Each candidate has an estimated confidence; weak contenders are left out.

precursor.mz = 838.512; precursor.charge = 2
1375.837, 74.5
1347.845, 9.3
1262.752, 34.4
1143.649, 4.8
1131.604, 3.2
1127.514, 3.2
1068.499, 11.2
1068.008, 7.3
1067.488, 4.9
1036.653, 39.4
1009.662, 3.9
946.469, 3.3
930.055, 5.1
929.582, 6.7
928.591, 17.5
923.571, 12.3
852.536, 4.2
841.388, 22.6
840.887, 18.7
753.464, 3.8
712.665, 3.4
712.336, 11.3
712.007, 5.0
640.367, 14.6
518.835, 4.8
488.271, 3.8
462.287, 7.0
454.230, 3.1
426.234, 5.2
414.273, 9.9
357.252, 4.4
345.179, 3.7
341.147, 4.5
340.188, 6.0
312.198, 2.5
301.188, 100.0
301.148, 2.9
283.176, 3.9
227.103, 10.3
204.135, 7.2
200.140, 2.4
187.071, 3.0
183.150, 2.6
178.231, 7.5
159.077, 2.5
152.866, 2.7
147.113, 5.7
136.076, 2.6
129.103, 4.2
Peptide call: RLLLQEVALPEIPGK
Chance of being right: 0.99
Modified residues: none
Formula: C77H134N20O21
Calculated mass: 1675.0032 Da
Bond coverage: 8 of 14
Precursor neutral mass: 1675.009 Da
Ions assigned:
| m/z | ion |
|---|---|
| 129.103 | y(1)-18 |
| 147.113 | y(1) |
| 204.135 | y(2) |
| 227.103 | int PE |
| 283.176 | y(3)-18 |
| 301.188 | y(3) |
| 340.188 | int LPE |
| 414.273 | y(4) |
| 462.287 | b(8)^2 |
| 518.835 | b(9)^2 |
| 640.367 | y(6) |
| 753.464 | b(6) |
| 852.536 | b(7) |
| 923.571 | b(8) |
| 1036.653 | b(9) |
| 1262.752 | b(11) |
| 1347.845 | a(12) |
| 1375.837 | b(12) |

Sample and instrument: For digestion, trypsin was used. Fragmentation by HCD; spectra measured on Orbitrap Fusion Lumos.